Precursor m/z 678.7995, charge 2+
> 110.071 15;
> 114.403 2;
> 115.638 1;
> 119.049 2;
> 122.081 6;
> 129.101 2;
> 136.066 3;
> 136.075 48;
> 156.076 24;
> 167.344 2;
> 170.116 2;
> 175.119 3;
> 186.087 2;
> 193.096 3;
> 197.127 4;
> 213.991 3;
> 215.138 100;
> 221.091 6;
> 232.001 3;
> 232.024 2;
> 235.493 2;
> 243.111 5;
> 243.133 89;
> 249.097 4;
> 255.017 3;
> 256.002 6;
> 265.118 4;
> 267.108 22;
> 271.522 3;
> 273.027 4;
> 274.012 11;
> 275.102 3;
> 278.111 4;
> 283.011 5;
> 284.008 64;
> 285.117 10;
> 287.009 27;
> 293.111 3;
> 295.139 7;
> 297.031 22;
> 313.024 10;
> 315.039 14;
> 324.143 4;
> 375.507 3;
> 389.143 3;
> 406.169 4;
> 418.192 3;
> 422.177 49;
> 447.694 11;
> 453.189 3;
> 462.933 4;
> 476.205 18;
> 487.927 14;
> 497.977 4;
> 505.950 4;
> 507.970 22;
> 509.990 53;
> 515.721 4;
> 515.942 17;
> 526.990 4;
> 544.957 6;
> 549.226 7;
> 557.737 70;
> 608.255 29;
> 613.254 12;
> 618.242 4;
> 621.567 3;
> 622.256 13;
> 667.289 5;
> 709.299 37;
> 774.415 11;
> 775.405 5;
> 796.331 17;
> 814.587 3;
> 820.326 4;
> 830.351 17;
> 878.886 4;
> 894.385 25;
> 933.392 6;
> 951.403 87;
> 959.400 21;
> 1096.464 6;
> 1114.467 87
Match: LEYGGQTWHEH
ID confidence: 0.99
Elemental formula: C61H81N17O19
Calculated mass: 1355.5895 Da
Mass error: -3.7 ppm
Explained intensity: 64%
Bond coverage: 9 of 10
Protein match: Four and a half LIM domains protein 3 (FHL3, Q13643)
Protein positions: 115-125
Organism: Homo sapiens
Ions assigned: 156.076 is y1 | 285.117 is y2 | 422.177 is y3 | 608.255 is y4 | 709.299 is y5 | 894.385 is y7 | 447.694 is y7^2 | 951.403 is y8 | 476.205 is y8^2 | 1114.467 is y9 | 557.737 is y9^2 | 622.256 is y10^2 | 243.133 is b2 | 267.108 is y2-18 | 933.392 is y8-18 | 1096.464 is y9-18 | 549.226 is y9-17^2 | 613.254 is y10-18^2 | 215.138 is a2 | 186.087 is int(GQ) | 193.096 is int(YG-28) | 221.091 is int(YG) | 265.118 is int(EY-28) | 275.102 is int(EY-18) | 278.111 is int(YGG) | 293.111 is int(EY) | 324.143 is int(WH) | 406.169 is int(YGGQ) | 453.189 is int(WHE) | 110.071 is Imm-H | 136.075 is Imm-Y

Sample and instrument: Sample source (organism): Homo sapiens. Fragmentation | HCD.